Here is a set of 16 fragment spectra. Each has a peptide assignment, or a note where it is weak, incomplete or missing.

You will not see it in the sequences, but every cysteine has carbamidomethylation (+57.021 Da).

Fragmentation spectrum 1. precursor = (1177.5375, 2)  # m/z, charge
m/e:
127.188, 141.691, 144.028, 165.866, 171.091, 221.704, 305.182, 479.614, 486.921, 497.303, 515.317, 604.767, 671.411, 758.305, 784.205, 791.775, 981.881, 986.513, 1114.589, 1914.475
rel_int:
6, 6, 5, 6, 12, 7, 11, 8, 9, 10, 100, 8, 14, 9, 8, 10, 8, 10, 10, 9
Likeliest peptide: no peptide assigned

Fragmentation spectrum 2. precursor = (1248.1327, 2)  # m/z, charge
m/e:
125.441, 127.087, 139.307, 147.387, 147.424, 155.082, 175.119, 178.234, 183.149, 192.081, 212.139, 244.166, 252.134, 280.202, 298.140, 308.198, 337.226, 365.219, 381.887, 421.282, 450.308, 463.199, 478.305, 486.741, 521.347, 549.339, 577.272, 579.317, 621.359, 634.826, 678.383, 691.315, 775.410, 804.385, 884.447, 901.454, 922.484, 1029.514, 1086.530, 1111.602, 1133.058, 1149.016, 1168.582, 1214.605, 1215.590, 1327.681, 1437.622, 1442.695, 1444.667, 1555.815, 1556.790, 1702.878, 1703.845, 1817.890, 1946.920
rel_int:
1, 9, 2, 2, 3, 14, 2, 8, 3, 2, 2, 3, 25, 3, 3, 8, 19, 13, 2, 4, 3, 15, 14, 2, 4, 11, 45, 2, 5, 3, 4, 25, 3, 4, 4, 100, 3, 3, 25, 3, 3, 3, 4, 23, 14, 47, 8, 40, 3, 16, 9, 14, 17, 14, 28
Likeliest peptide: no peptide assigned

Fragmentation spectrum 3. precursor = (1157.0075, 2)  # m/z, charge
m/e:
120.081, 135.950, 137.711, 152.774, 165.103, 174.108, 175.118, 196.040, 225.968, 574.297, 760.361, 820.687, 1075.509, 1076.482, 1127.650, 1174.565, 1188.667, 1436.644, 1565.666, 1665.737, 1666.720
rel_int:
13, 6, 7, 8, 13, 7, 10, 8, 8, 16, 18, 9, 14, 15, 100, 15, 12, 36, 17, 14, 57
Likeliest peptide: FQDGSITETCVWEGEAQAER (90%)
Precursor error: -0.5 ppm; Intensity explained: 22%; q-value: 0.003; Order taken from the database: F1-I6, T7-C10, V11-E13, G14-E15, A16-E19
Explained peaks: 120.081 immonium F, 175.118 y1, 574.297 y5, 760.361 y7, 1174.565 y10, 1665.737 y14

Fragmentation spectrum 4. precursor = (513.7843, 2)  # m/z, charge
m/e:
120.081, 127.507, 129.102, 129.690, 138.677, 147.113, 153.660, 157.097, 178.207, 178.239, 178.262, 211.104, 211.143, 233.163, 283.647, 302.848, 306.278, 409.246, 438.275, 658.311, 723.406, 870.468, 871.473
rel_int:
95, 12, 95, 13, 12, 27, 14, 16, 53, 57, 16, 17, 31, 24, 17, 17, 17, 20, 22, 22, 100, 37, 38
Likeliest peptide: no confident match

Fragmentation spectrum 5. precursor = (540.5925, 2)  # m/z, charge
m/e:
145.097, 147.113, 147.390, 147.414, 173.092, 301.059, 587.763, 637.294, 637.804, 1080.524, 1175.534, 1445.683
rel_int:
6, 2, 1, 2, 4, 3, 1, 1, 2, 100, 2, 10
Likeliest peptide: unidentified

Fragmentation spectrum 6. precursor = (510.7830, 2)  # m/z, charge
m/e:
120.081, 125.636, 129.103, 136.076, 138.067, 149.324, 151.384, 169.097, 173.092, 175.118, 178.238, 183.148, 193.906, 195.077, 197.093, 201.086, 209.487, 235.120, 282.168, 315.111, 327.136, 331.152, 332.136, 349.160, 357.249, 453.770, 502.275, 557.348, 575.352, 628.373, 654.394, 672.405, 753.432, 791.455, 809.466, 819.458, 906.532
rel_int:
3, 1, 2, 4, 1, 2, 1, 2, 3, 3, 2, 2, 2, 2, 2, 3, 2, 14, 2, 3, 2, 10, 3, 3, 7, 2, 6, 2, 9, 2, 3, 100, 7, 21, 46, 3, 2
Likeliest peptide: unassigned

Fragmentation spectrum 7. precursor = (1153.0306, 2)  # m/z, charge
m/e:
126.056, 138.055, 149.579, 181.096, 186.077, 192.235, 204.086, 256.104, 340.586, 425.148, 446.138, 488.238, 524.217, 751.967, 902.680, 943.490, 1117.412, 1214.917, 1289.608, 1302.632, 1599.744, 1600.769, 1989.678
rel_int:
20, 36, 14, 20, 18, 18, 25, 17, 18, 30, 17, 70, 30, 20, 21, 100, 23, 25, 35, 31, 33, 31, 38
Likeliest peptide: no reliable match

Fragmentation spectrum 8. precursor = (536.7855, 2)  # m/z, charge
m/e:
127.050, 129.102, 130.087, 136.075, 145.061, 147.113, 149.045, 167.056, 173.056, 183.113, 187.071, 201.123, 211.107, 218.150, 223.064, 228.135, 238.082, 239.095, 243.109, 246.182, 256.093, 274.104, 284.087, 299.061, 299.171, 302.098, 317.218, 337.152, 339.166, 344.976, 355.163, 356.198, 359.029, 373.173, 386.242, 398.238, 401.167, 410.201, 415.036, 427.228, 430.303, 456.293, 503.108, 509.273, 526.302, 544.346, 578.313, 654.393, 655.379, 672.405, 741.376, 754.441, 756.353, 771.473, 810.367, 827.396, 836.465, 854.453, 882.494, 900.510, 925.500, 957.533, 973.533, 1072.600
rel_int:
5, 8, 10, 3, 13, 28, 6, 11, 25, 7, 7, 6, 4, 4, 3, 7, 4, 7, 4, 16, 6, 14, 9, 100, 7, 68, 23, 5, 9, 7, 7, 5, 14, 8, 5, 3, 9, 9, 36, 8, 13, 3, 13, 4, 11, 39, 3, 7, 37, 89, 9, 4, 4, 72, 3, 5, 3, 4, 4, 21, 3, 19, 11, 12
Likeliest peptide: DGQDIIVNAK (85%) or anything else (15%)
Precursor error: +0.4 ppm; Intensity explained: 22%; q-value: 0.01; Order taken from the database: Q3-I5, I6-V7
Explained peaks: 129.102 y1-H2O, 130.087 y1-NH3, 145.061 a2, 147.113 y1, 173.056 b2, 201.123 y2-NH3, 218.150 y2, 284.087 b3-NH3, 398.238 internal IVNA, 544.346 y5, 741.376 b7, 754.441 y7-H2O, 882.494 y8-H2O, 900.510 y8, 957.533 y9

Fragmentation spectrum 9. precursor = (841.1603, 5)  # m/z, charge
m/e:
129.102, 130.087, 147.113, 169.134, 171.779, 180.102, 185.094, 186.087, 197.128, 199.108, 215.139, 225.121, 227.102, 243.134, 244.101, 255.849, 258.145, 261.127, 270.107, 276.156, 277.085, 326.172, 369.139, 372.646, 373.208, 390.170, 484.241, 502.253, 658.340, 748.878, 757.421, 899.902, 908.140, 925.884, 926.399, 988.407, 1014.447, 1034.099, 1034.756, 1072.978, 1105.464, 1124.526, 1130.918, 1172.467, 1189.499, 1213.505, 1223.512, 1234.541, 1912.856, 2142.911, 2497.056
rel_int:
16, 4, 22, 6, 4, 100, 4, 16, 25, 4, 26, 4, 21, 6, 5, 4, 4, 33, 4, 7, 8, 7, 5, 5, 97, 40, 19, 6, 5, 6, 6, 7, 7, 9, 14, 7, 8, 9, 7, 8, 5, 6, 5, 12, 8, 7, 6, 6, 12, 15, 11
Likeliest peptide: LM(ox)ELANAESQHADM(ox)DQDKDDDDADYYRQEVGVEPEK (90%)
Precursor error: +0.1 ppm; Intensity explained: 61%; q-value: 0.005; Order taken from the database: L1-M2, L4-E8, S9-K18, D21-D24, Y25-V30, G31-V32
Explained peaks: 129.102 y1-H2O, 130.087 y1-NH3, 147.113 y1, 186.087 internal AN, 197.128 b2-CH4SO, 199.108 internal EP-CO, 215.139 internal EL-CO, 227.102 internal EP, 243.134 internal EL, 258.145 y2-H2O, 261.127 b2, 276.156 y2, 277.085 internal M(ox)E, 326.172 b3-CH4SO, 373.208 y3, 390.170 b3, 484.241 y4-H2O, 502.253 y4, 658.340 y6, 748.878 y12 2+, 1014.447 y17 2+, 1105.464 y28 3+, 1912.856 y16, 2142.911 y18, 2497.056 y21-NH3

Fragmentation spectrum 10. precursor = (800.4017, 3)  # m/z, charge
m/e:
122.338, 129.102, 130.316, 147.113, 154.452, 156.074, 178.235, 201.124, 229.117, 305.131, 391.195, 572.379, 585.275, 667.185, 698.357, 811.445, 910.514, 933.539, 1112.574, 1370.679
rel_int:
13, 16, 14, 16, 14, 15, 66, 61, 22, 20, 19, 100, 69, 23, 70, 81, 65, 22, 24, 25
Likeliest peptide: not identified

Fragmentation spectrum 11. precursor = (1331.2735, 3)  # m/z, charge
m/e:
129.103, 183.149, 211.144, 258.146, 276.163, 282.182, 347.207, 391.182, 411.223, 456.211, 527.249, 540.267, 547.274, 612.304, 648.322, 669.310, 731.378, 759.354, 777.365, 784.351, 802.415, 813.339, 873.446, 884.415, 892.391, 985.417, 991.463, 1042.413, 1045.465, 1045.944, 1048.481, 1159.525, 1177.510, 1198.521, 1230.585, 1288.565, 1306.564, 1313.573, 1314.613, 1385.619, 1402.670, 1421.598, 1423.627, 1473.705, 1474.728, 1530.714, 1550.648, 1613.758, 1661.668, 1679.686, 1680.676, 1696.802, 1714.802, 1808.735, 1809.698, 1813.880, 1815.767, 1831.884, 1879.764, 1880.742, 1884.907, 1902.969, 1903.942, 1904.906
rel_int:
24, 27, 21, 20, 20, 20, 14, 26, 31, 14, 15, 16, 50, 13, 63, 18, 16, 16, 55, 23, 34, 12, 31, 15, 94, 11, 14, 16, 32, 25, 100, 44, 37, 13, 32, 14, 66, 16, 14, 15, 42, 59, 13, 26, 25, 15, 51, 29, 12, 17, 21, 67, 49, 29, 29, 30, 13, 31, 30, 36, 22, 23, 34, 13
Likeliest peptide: FKAPESAAAGNDATAAGTTVAPIAEEEDEEGVDETGVDEK (98%)
Precursor error: +0.2 ppm; Intensity explained: 78%; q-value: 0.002; Order taken from the database: F1-A3, P4-A7, G10-D12, T14-A15, T18-V20, P22-I23, G36-V37, D38-K40
Explained peaks: 129.103 y1-H2O, 183.149 internal PI-CO, 211.144 internal PI, 258.146 y2-H2O, 282.182 internal API, 347.207 b3, 391.182 y3, 411.223 internal PIAE, 456.211 internal PESAA, 527.249 internal PESAAA, 540.267 internal PIAEE, 547.274 y5, 648.322 y6, 669.310 internal PIAEEE, 731.378 b7, 759.354 y7-H2O, 777.365 y7, 802.415 b8, 873.446 b9, 892.391 y8, 991.463 y9, 1045.465 y19 2+, 1048.481 y10, 1159.525 b12, 1177.510 y11, 1230.585 b13, 1288.565 y12-H2O, 1306.564 y12, 1314.613 b14-NH3, 1385.619 b15-NH3, 1402.670 b15, 1421.598 y13, 1473.705 b16, 1530.714 b17, 1550.648 y14, 1613.758 b18-H2O, 1661.668 y15-H2O, 1679.686 y15, 1680.676 y15 M+1, 1714.802 b19-H2O, 1808.735 y16, 1813.880 b20-H2O, 1831.884 b20, 1879.764 y17, 1884.907 b21-H2O

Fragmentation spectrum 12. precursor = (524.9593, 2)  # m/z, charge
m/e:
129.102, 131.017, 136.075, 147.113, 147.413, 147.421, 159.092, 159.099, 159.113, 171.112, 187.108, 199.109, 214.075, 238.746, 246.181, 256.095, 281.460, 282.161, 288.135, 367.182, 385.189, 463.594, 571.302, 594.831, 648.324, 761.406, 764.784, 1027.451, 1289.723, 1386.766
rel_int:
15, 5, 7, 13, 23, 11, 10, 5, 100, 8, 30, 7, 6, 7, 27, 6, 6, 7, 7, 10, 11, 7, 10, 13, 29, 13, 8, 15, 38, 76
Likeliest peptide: no reliable match

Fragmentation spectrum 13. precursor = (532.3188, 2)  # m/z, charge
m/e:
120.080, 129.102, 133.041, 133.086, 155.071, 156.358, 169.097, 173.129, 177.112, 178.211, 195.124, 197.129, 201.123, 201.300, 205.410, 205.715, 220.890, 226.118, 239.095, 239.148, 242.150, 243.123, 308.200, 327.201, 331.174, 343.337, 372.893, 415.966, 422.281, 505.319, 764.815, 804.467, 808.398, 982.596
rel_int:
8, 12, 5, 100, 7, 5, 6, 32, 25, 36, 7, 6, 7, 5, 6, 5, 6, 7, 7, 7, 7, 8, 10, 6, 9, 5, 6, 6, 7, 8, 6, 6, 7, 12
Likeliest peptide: no peptide assigned

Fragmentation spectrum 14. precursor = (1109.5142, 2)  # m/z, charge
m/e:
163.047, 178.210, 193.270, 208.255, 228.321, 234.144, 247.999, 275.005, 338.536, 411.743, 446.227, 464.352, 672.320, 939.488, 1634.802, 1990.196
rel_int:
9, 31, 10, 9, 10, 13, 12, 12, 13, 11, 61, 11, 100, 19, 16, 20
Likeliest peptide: FENDEDTVSQLGPIPEPDSK selected as M+1 (35%) or anything else (65%)
Explained peaks: 234.144 y2, 446.227 y4, 672.320 y6, 939.488 y9

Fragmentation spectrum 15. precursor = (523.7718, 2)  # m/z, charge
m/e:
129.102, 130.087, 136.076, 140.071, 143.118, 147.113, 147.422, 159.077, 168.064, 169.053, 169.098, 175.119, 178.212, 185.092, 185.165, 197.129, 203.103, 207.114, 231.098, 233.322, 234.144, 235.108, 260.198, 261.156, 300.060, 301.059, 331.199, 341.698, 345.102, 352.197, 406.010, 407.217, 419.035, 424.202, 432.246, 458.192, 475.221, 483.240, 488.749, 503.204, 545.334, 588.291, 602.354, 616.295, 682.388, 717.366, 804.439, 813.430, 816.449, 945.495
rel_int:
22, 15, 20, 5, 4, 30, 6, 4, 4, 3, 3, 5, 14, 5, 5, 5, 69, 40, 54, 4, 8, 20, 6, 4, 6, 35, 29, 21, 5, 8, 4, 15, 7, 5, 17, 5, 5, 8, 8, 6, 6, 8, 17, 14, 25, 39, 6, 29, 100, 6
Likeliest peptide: TEVDNDLLK (90%)
Precursor error: -0.1 ppm; Intensity explained: 42%; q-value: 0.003; Order taken from the database: V3-D4, N5-L7
Explained peaks: 129.102 y1-H2O, 130.087 y1-NH3, 147.113 y1, 203.103 a2, 231.098 b2, 260.198 y2, 345.102 internal DND, 458.192 internal EVDN, 602.354 y5, 816.449 y7, 945.495 y8

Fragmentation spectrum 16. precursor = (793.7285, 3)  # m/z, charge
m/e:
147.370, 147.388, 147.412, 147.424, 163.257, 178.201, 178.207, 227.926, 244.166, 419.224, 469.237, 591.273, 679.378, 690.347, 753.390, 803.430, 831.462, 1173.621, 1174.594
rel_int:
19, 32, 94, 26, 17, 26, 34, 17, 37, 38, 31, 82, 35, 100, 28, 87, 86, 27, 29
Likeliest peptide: no reliable match

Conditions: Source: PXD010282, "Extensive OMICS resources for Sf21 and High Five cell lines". Species in the dataset: Spodoptera frugiperda and Trichoplusia ni. The proteins had been digested by trypsin. The peak lists were processed by MaxQuant, which moves fragments of known charge to their 1+ m/z.